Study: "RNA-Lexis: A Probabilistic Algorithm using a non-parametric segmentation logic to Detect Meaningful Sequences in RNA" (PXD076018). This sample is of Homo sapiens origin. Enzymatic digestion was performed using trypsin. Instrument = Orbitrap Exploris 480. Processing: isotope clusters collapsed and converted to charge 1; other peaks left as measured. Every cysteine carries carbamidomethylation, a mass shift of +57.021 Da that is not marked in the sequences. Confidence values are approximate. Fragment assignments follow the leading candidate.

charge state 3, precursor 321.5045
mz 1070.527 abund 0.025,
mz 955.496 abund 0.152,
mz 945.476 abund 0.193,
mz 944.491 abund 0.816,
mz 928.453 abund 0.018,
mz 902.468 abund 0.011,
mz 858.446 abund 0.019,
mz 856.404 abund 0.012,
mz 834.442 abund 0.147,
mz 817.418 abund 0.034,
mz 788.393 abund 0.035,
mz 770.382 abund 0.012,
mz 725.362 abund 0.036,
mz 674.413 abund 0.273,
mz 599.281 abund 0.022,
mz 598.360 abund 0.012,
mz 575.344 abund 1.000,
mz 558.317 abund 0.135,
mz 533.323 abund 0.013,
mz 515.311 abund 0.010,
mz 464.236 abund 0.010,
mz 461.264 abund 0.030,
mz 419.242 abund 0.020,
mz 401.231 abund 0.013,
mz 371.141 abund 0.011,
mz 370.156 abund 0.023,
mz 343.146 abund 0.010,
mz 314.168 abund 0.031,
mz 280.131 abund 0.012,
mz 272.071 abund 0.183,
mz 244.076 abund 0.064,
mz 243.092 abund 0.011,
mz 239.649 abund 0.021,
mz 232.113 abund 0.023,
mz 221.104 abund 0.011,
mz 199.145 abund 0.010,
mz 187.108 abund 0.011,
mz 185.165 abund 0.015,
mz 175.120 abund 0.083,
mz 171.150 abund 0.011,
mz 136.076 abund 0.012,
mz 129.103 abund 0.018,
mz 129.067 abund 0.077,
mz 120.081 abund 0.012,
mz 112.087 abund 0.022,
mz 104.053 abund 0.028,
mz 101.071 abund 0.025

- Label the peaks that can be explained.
  175.120: y1 +R | 239.649: y3^2+ +FR | 575.344: y4 +P | 674.413: y5 +V | 834.442: y6 +C | 788.393: b6 | 461.264: y3-NH3 | 558.317: y4-NH3 | 817.418: y6-NH3 | 272.071: b2-NH3 | 370.156: b3-H2O | 371.141: b3-NH3 | 770.382: b6-H2O | 101.071: a1 | 401.231: int. PFR | 112.087: imm R-NH3 | 120.081: imm F

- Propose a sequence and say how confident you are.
  QCVPFRR [0.99]

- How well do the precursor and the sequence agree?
  Referenced to the computed m/z of 321.5045, the error is +0.1 ppm.

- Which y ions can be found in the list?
  y1, y3, y4, y5 and y6.

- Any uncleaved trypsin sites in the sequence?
  missed=1; after R6.